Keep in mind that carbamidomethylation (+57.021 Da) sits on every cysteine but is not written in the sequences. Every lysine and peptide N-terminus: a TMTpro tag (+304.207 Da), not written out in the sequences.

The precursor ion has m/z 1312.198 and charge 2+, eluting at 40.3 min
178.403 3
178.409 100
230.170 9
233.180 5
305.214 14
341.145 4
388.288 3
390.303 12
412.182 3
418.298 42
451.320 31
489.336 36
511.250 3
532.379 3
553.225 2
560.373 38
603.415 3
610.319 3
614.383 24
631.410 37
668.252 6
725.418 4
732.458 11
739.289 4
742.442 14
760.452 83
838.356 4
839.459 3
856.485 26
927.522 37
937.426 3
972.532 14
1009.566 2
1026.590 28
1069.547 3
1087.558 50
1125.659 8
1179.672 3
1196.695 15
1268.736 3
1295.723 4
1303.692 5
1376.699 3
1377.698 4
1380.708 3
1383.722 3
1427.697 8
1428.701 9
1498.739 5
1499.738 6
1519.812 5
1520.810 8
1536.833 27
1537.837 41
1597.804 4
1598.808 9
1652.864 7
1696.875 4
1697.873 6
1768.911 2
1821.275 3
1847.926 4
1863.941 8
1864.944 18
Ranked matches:
  LAAAEPDDPQDAVVANQYK, probability 0.99
Mods: only the fixed ones; Chemical formula: C103[13C]14H185N25[15N]4O38; Calculated monoisotopic mass: 2622.3786 Da; Matched intensity: 78%; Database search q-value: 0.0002; Species: Homo sapiens; Stretches of unproven order: P6-D7, P9-D11
Fragment ions: 760.452 -> b5, 1087.558 -> b8, 418.298 -> b1, 1537.837 -> y11 M+1, 560.373 -> b3, 927.522 -> y5, 631.410 -> b4, 489.336 -> b2, 451.320 -> y1, 1026.590 -> y6, 1536.833 -> y11, 856.485 -> y4, 614.383 -> y2, 1196.695 -> y8, 742.442 -> y3, 305.214 -> whole tag, 972.532 -> b7, 390.303 -> a1, 732.458 -> a5, 1428.701 -> b11 M+1, 1427.697 -> b11, 1125.659 -> y7, 1863.941 -> y14, 1520.810 -> y11-NH3 M+1, 1499.738 -> b12 M+1, 1697.873 -> b14 M+1, 668.252 -> internal PDDPQD, 1498.739 -> b12, 1519.812 -> y11-NH3, 1303.692 -> parent-NH3^2+, 725.418 -> y3-NH3, 1597.804 -> b13, 341.145 -> internal DPQ, 1696.875 -> b14, 532.379 -> a3, 412.182 -> internal PQDA, 610.319 -> internal PQDAVV, 603.415 -> a4, 511.250 -> internal PQDAV, 839.459 -> y4-NH3, 1069.547 -> b8-H2O, 1179.672 -> y8-NH3, 553.225 -> internal PDDPQ, 1009.566 -> y6-NH3

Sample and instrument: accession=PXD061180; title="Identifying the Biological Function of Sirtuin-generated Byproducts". The material is from Homo sapiens. Sample details: strain: HCT116; material: cell lysate; extract: soluble fraction after 48-58 °C heat gradient; multiplexed treatments: water control, O-acetyl-ADP-ribose, ADP-ribose, nicotinamide, NAD, AMP (1 mM each). Digest: trypsin. Instrument: Orbitrap Fusion Lumos, HCD.